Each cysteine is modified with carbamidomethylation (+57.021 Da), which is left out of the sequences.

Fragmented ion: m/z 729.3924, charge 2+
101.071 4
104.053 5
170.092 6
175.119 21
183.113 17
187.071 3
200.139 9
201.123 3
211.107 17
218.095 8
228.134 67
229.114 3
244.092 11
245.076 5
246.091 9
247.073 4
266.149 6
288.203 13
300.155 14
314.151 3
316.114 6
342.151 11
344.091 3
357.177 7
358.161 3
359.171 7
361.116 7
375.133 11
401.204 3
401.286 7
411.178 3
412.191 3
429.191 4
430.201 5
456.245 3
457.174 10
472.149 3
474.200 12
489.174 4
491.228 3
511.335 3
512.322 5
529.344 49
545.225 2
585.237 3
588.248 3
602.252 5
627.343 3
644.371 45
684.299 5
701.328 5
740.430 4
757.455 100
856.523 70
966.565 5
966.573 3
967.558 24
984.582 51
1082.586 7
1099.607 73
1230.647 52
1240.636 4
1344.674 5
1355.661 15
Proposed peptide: LNMDQVLDQILR - high, 99%
Mods: none
Molecular formula: C62H108N18O20S
Theoretical neutral mass: 1456.7708 Da
Precursor mass error: -0.4 ppm
Explained intensity: 85%
Backbone bonds with an ion: 10 of 11
Peak labels:
101.071 4 Q immonium
104.053 5 M immonium
170.092 6 ?
175.119 21 y1
183.113 17 ?
187.071 3 ?
200.139 9 a2
201.123 3 ?
211.107 17 b2-NH3
218.095 8 NM-CO internal
228.134 67 b2
229.114 3 ?
244.092 11 DQ internal
245.076 5 ?
246.091 9 NM internal
247.073 4 MD internal
266.149 6 ?
288.203 13 y2
300.155 14 ?
314.151 3 ?
316.114 6 ?
342.151 11 b3-NH3
344.091 3 ?
357.177 7 LDQ internal
358.161 3 ?
359.171 7 b3
361.116 7 NMD internal
375.133 11 MDQ internal
401.204 3 ?
401.286 7 y3
411.178 3 ?
412.191 3 ?
429.191 4 ?
430.201 5 ?
456.245 3 DQVL internal
457.174 10 b4-NH3
472.149 3 ?
474.200 12 b4
489.174 4 NMDQ internal
491.228 3 ?
511.335 3 y4-H2O
512.322 5 y4-NH3
529.344 49 y4
545.225 2 ?
585.237 3 b5-NH3
588.248 3 ?
602.252 5 b5
627.343 3 y5-NH3
644.371 45 y5
684.299 5 b6-NH3
701.328 5 b6
740.430 4 y6-NH3
757.455 100 y6
856.523 70 y7
966.565 5 ?
966.573 3 y8-H2O
967.558 24 y8-NH3
984.582 51 y8
1082.586 7 y9-NH3
1099.607 73 y9
1230.647 52 y10
1240.636 4 ?
1344.674 5 ?
1355.661 15 ?

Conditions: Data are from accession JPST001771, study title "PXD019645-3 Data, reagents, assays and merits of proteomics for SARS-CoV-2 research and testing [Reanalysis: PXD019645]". Cell lysates digested, peptides fractionated into many fractions (possibly stable isotope labelled), analysed by LC-MS/MS on an Orbitrap Fusion Lumos; reanalysed with MaxQuant. Experimental condition: material: cells. The peptides come from proteins digested with trypsin. The instrument in this experiment was Orbitrap Fusion Lumos.